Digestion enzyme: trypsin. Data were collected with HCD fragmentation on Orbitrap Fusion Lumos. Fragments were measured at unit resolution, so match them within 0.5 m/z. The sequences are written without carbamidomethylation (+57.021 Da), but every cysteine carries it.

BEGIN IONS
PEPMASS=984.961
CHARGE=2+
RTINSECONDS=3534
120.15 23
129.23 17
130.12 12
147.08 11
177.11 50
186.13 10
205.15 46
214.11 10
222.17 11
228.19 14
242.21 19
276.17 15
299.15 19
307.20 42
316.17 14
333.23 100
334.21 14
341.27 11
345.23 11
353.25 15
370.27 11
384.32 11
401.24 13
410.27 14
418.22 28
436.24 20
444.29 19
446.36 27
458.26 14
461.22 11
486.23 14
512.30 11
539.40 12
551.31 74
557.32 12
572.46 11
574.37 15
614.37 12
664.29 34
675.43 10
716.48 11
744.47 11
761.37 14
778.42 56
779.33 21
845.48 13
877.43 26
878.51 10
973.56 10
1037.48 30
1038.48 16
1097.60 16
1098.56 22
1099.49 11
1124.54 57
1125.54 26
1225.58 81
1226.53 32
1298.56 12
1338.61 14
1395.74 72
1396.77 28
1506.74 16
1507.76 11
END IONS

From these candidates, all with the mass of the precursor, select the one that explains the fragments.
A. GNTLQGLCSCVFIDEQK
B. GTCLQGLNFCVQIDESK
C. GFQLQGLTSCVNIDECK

Best fit: C

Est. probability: 99%
Fragment annotation:
* 120.15 = Imm-F
* 129.23 = y1-H2O
* 147.08 = y1
* 177.11 = a2
* 205.15 = b2
* 307.20 = y2
* 316.17 = b3-NH3
* 333.23 = b3
* 418.22 = y3-H2O or a4
* 436.24 = y3
* 446.36 = b4
* 551.31 = y4
* 557.32 = b5-NH3
* 574.37 = b5
* 614.37 = b6-NH3
* 664.29 = y5
* 716.48 = a7
* 744.47 = b7
* 761.37 = y6-NH3
* 778.42 = y6
* 779.33 = y6 13C
* 845.48 = b8
* 877.43 = y7
* 878.51 = y7 13C
* 1037.48 = y8
* 1038.48 = y8 13C
* 1124.54 = y9
* 1125.54 = y9 13C
* 1225.58 = y10
* 1226.53 = y10 13C
* 1338.61 = y11
* 1395.74 = y12
* 1396.77 = y12 13C
* 1506.74 = y13-NH3
* 1507.76 = y13-NH3 13C